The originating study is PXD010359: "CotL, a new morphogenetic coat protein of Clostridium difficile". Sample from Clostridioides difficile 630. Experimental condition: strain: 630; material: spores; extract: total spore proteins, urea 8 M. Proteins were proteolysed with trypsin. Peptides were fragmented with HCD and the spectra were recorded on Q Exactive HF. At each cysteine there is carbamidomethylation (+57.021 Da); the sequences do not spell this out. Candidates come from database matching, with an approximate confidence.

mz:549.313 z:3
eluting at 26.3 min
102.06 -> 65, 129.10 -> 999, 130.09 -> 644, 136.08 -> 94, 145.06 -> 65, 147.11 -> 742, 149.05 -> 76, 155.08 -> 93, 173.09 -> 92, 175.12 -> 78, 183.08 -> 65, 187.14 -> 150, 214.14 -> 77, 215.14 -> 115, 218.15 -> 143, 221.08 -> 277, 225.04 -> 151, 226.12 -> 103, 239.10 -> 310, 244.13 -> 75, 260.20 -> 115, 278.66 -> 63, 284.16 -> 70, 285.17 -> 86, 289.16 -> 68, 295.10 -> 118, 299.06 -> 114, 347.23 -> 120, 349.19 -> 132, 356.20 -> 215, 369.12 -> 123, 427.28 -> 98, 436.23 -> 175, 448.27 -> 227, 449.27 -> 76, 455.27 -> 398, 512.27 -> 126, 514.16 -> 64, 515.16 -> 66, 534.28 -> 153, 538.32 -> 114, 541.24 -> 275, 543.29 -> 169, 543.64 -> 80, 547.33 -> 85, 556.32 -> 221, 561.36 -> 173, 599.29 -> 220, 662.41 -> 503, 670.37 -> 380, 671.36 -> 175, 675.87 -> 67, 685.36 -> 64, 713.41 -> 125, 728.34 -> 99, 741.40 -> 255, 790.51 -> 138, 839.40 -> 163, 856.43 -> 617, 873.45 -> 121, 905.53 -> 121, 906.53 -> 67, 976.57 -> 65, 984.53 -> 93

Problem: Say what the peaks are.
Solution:
  147.11 y1 +K
  260.20 y2 +I
  347.23 y3 +S
  448.27 y4 +T
  561.36 y5 +I
  662.41 y6 +T
  790.51 y7 +K
  905.53 y8 +D
  976.57 y9 +A
  285.17 b2 +RQ
  356.20 b3 +A
  455.27 b4 +V
  556.32 b5 +T
  278.66 b5(2+)
  670.37 b6 +N
  741.40 b7 +A
  856.43 b8 +D
  984.53 b9 +K
  543.29 b10(2+) +T
  129.10 y1-H2O
  130.09 y1-NH3
  839.40 b8-NH3
  534.28 b10-H2O(2+)
  685.36 b13-NH3(2+)
  427.28 a4
  713.41 a7
  543.64 prec-NH3(3+)
  187.14 int. TI-CO
  215.14 int. TI
  244.13 int. DK

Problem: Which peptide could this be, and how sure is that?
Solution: RQAVTNADKTITSIK
Assignment confidence: 99%